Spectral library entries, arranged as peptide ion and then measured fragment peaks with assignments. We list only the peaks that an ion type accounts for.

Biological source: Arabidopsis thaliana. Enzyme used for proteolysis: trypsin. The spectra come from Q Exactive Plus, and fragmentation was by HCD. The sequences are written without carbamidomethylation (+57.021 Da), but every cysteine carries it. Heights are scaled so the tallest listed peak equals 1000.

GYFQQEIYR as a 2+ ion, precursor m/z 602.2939
mz[101.071]=44 <imm. Q>
mz[102.055]=15 <imm. E>
mz[112.087]=17 <imm. R-NH3>
mz[120.081]=1000 <imm. F>
mz[136.076]=513 <imm. Y>
mz[158.092]=35 <y1-NH3>
mz[175.119]=232 <y1>
mz[193.097]=498 <a2>
mz[215.139]=26 <internal-EI-CO>
mz[221.092]=119 <b2>
mz[230.113]=12 <internal-QE-CO>
mz[240.097]=56 <internal-QE-H2O>
mz[243.133]=10 <internal-EI>
mz[257.124]=24 <internal-QQ>
mz[258.106]=39 <internal-QE>
mz[276.134]=128 <internal-FQ>
mz[321.156]=77 <y2-NH3>
mz[338.182]=175 <y2>
mz[353.182]=10 <internal-QEI-H2O>
mz[368.158]=40 <b3>
mz[371.193]=20 <internal-QEI>
mz[386.168]=16 <internal-QQE>
mz[404.195]=10 <internal-FQQ>
mz[409.711]=55 <y6-H2O++>
mz[434.240]=13 <y3-NH3>
mz[451.266]=132 <y3>
mz[533.234]=14 <internal-FQQE>
mz[562.297]=21 <y4-H2O>
mz[580.309]=165 <y4>
mz[690.363]=47 <y5-H2O>
mz[691.340]=75 <y5-NH3>
mz[708.367]=327 <y5>
mz[818.419]=51 <y6-H2O>
mz[819.401]=177 <y6-NH3>
mz[836.425]=202 <y6>
mz[983.493]=180 <y7>
Probability: 0.99

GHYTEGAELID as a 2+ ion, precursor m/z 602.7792
mz[102.055]=400 <imm. E>
mz[110.072]=344 <imm. H>
mz[134.045]=144 <y1>
mz[136.076]=557 <imm. Y>
mz[167.093]=63 <a2>
mz[195.088]=485 <b2>
mz[229.118]=92 <y2-H2O>
mz[247.129]=337 <y2>
mz[349.647]=64 <b7-H2O++>
mz[358.150]=394 <b3>
mz[441.188]=77 <b4-H2O>
mz[459.196]=119 <b4>
mz[570.229]=152 <b5-H2O>
mz[588.241]=188 <b5>
mz[645.262]=174 <b6>
mz[688.299]=83 <a7>
mz[698.288]=126 <b7-H2O>
mz[716.299]=433 <b7>
mz[817.345]=186 <a8>
mz[827.325]=207 <b8-H2O>
mz[829.391]=112 <y8-H2O>
mz[845.342]=1000 <b8>
mz[930.429]=119 <a9>
mz[958.428]=236 <b9>
Probability: 0.99

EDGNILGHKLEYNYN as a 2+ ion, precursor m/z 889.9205
mz[102.055]=66 <a1>
mz[110.071]=143 <imm. H>
mz[133.060]=278 <y1>
mz[136.075]=1000 <imm. Y>
mz[167.093]=40 <internal-GH-CO>
mz[172.071]=245 <internal-GN>
mz[173.056]=36 <internal-DG>
mz[195.088]=127 <internal-GH>
mz[215.139]=35 <internal-LE-CO>
mz[217.081]=49 <a2>
mz[227.065]=213 <b2-H2O>
mz[243.133]=61 <internal-LE>
mz[245.076]=98 <b2>
mz[266.160]=94 <internal-HK>
mz[278.113]=308 <y2-H2O>
mz[279.095]=155 <y2-NH3>
mz[284.087]=80 <b3-H2O>
mz[285.155]=85 <internal-GNI>
mz[287.098]=142 <internal-DGN>
mz[296.123]=278 <y2>
mz[302.096]=42 <b3>
mz[308.170]=78 <internal-LGH>
mz[323.181]=110 <internal-GHK>
mz[388.144]=41 <a4>
mz[389.144]=59 <internal-EYN-H2O>
mz[393.140]=43 <y3-NH3>
mz[398.129]=329 <b4-H2O>
mz[399.113]=106 <b4-NH3>
mz[400.183]=53 <internal-DGNI>
mz[407.155]=43 <internal-EYN>
mz[416.140]=281 <b4>
mz[436.266]=168 <internal-LGHK>
mz[501.229]=116 <a5>
mz[508.288]=34 <internal-HKLE>
mz[511.213]=299 <b5-H2O>
mz[512.203]=105 <b5-NH3>
mz[529.223]=133 <b5>
mz[808.390]=56 <a8>
mz[818.380]=48 <b8-H2O>
mz[836.385]=64 <b8>
mz[926.418]=35 <y7-NH3>
mz[943.446]=57 <y7>
mz[946.473]=38 <b9-H2O>
mz[964.483]=64 <b9>
mz[1059.557]=55 <b10-H2O>
mz[1120.505]=53 <y9-NH3>
mz[1137.528]=69 <y9>
mz[1188.597]=36 <b11-H2O>
mz[1206.609]=59 <b11>
mz[1233.587]=40 <y10-NH3>
mz[1250.613]=56 <y10>
Probability: 0.99

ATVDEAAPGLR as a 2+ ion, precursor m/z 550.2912
mz[102.055]=112 <imm. E>
mz[112.087]=62 <imm. R-NH3>
mz[115.087]=75 <internal-AA-CO>
mz[143.081]=73 <internal-AA>
mz[143.118]=59 <internal-GL-CO>
mz[145.097]=362 <a2>
mz[155.081]=302 <b2-H2O>
mz[157.108]=47 <y1-H2O>
mz[158.092]=92 <y1-NH3>
mz[169.097]=42 <internal-AP>
mz[171.113]=43 <internal-GL>
mz[173.092]=384 <b2>
mz[173.128]=353 <internal-TV-CO>
mz[175.119]=604 <y1>
mz[183.113]=101 <internal-TV-H2O>
mz[187.107]=107 <internal-VD-CO>
mz[201.087]=75 <internal-EA>
mz[201.123]=126 <internal-TV>
mz[215.102]=196 <internal-VD>
mz[217.081]=45 <internal-DE-CO>
mz[226.118]=88 <internal-APG>
mz[245.077]=169 <internal-DE>
mz[254.150]=214 <b3-H2O>
mz[268.165]=79 <internal-PGL>
mz[288.203]=48 <y2>
mz[298.104]=34 <internal-DEA-H2O>
mz[316.113]=199 <internal-DEA>
mz[316.151]=95 <internal-TVD>
mz[344.146]=69 <internal-VDE>
mz[369.177]=48 <b4-H2O>
mz[387.150]=55 <internal-DEAA>
mz[387.189]=50 <b4>
mz[415.180]=36 <internal-VDEA>
mz[425.250]=520 <y4-NH3>
mz[442.277]=775 <y4>
mz[496.288]=62 <y5-NH3>
mz[513.314]=494 <y5>
mz[516.228]=36 <b5>
mz[584.351]=757 <y6>
mz[695.388]=85 <y7-H2O>
mz[713.393]=614 <y7>
mz[810.404]=45 <y8-H2O>
mz[828.420]=1000 <y8>
mz[927.490]=329 <y9>
Probability: 0.99